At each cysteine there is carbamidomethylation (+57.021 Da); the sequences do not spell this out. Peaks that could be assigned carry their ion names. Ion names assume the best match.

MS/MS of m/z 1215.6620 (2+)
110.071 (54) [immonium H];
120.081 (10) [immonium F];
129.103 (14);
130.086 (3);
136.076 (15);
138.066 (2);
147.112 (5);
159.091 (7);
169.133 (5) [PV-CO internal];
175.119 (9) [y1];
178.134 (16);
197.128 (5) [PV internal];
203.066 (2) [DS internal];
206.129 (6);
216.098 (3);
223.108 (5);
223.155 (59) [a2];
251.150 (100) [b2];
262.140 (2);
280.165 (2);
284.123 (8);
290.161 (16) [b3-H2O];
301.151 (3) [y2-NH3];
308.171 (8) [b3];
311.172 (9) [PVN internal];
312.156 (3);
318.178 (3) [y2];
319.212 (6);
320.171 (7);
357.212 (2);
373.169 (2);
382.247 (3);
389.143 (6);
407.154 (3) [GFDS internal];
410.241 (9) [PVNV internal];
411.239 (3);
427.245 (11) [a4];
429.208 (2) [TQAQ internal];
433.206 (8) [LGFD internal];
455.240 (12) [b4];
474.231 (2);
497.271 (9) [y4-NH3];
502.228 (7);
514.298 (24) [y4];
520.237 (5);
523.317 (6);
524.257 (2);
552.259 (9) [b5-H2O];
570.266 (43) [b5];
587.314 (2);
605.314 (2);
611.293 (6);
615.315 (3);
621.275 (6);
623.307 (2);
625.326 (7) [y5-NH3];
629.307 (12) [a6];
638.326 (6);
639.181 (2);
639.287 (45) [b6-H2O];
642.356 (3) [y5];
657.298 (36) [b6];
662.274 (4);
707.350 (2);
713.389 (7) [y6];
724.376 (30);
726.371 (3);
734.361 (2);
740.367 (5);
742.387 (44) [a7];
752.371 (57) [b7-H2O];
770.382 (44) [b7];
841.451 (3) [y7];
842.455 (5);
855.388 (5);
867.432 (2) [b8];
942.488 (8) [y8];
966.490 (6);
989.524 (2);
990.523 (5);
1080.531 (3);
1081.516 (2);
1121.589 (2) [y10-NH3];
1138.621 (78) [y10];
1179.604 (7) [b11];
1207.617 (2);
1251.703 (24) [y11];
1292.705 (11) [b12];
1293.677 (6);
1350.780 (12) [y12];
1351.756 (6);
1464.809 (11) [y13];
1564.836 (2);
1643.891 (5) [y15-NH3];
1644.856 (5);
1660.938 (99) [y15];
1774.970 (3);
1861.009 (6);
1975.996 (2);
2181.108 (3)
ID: HLGFDSIPVNVIPVTQAQPVE[Methyl]R 90%
Mods: methylation on E21 | Formula: C110H176N30O32 | Calculated mass: 2429.3067 Da | Bond coverage: 18 of 21 | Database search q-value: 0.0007 | Organism: Neurospora crassa | Measured neutral mass: 2429.309 Da

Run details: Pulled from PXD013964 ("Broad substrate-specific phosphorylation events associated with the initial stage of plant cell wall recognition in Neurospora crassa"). Sample origin: Neurospora crassa. Proteolysis: trypsin. The instrument in this experiment was Q Exactive.